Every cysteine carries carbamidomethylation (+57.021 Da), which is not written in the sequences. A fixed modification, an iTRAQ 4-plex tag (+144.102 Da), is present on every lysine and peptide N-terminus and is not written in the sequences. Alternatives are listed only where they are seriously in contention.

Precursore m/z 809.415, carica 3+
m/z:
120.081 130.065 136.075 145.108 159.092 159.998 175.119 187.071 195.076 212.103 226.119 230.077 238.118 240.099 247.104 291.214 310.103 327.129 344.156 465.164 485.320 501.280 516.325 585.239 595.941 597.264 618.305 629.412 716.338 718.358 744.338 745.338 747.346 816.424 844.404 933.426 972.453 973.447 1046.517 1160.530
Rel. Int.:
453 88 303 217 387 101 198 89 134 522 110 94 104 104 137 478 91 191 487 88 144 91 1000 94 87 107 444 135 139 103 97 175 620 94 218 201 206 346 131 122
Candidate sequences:
1. VMAGDEWLFEGPGTYIPQK (good, 90%)
Modified residues: only the fixed ones | Explained intensity: 57% | Backbone bonds with an ion: 7 of 18 | Taxon: Mus musculus | Neutral mass: 2425.223 Da | Order not shown by the fragments: V1-D5, F9-Y15, P17-Q18
Fragment annotation: y3 at 516.325 | b6 at 747.346 | int(GPG) at 212.103 | y1 at 291.214 | imm(F) at 120.081 | b5 at 618.305 | imm(W) at 159.092 | imm(Y) at 136.075 | cleaved tag at 145.108 | b7 at 933.426 | y4 at 629.412 | b8 at 1046.517 | int(PQ) at 226.119 | int(EG) at 187.071

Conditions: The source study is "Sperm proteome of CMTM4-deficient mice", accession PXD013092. The sample was obtained from Mus musculus. Experimental condition: material: sperm; itraq mix: Cmtm4 knockout and wild type. The digest was prepared with trypsin. Spectra from Q Exactive.